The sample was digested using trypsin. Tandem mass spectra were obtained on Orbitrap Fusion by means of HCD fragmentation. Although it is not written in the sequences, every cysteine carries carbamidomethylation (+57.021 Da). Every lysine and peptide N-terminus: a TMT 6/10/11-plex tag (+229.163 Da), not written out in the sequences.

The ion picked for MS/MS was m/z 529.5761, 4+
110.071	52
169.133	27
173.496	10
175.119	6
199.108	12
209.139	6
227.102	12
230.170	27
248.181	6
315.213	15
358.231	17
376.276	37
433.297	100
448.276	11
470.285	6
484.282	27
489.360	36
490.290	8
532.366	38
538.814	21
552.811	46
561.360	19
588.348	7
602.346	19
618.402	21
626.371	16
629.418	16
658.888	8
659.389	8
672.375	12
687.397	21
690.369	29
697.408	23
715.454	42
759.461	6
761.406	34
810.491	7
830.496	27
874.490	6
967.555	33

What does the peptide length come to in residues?
It has 16 residues.

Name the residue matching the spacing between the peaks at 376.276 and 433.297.
Subtraction gives 57.021, which matches the residue mass of glycine (G) (57.021).

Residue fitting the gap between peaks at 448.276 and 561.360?
Taking the difference yields 113.084, in agreement with leucine or isoleucine (L/I), residue mass 113.084.

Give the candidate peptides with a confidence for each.
FALPTAHHVLGLPVGK - 99%

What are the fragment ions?
immonium H 110.071 | int. PT 199.108 | whole tag 230.170 | y4 2+ 315.213 | y1 376.276 | y2 433.297 | b2 448.276 | b7 2+ 484.282 | y3 532.366 | b8 2+ 552.811 | b3 561.360 | b9 2+ 602.346 | y4 629.418 | b10 2+ 658.888 | b10 2+ isotope 659.389 | b11 2+ 687.397 | b5 759.461 | b6 830.496 | b7 967.555
Likely also present: M[+15.9949]IAEAIPELK [z=3] - y2 489.360 | b2 490.290 | y3 618.402 | b4 690.369 | y4 715.454 | b5 761.406 | b6 874.490